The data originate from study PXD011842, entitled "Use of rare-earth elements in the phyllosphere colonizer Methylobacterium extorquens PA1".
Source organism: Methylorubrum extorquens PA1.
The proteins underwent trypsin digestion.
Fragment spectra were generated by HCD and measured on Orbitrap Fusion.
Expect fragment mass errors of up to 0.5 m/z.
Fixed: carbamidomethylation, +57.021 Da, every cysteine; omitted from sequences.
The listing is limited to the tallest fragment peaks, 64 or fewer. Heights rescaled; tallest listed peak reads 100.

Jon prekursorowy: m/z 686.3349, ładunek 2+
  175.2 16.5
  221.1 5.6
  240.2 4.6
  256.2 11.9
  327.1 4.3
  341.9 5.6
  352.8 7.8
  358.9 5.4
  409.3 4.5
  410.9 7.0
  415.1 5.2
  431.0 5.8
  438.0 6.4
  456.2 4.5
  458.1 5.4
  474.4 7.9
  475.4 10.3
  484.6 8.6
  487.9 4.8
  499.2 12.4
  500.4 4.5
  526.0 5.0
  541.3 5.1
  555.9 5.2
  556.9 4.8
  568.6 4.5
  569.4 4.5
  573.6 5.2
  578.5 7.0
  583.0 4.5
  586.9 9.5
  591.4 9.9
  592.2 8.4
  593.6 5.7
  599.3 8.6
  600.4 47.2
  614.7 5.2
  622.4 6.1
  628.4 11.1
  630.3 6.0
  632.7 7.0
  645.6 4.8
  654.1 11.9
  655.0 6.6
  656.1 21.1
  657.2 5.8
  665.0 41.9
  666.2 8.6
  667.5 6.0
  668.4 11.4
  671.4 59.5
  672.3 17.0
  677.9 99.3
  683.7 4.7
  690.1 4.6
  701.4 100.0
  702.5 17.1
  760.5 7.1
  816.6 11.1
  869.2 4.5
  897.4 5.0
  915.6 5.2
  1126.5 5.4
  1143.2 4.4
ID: [Carbamyl]-EQRVDPETQAR
Confidence: 30%
Precursor neutral mass: 1370.655 Da
Annotated peaks: y1 175.2; y4 475.4; y6 701.4; y7 816.6; y8 915.6; y10²⁺ 600.4; b5 671.4; b7 897.4; b9 1126.5; b10²⁺ 599.3; y10-H2O²⁺ 591.4; b5 13C 672.3; y6 13C 702.5